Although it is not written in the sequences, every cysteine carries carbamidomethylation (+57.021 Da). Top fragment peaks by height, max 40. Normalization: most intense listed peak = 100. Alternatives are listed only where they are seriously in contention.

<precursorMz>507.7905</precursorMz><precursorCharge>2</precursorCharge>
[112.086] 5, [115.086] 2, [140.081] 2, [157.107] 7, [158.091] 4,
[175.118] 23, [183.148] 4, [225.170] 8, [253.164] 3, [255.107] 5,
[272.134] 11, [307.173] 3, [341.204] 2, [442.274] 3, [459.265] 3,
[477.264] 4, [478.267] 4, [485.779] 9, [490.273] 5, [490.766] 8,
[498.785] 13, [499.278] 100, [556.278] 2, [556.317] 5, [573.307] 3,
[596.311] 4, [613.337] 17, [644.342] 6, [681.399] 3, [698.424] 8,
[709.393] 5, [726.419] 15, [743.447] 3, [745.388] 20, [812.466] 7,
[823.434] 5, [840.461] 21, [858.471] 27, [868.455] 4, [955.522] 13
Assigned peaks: 175.12 [y1 +R], 459.27 [y4 +GLN], 573.31 [y5 +N], 644.34 [y6 +A], 745.39 [y7 +T], 858.47 [y8 +L], 442.27 [b4], 556.32 [b5 +N], 613.34 [b6 +G], 307.17 [b6²⁺], 726.42 [b7 +L], 840.46 [b8 +N], 157.11 [y1-H2O], 158.09 [y1-NH3], 272.13 [y2-NH3], 556.28 [y5-NH3], 253.16 [b2-NH3], 596.31 [b6-NH3], 709.39 [b7-NH3], 823.43 [b8-NH3], 698.42 [a7], 812.47 [a8], 498.79 [precursor-H2O²⁺], 499.28 [precursor-NH3²⁺], 112.09 [immonium R-NH3]
Top candidate: RLTANGLNR
Conf.: 0.99
Modified residues: none
Chemical formula: C41H75N17O13
Calculated mass: 1013.5730 Da
Matched intensity: 81%
Protein match: Candidate alpha,alpha-trehalase Glycoside hydrolase family 37 (Fjoh_1262, A5FKH1)
Position in protein: 291-299
Organism: Flavobacterium johnsoniae

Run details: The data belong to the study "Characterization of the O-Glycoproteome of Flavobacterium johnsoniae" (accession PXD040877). The sample derives from Flavobacterium johnsoniae UW101. Recorded for this sample: strain: UW101; material: soluble fraction; extract: SDS-PAGE gel bands, trypsin digest. Digestion protease: trypsin. The spectra were recorded on Orbitrap Fusion Lumos.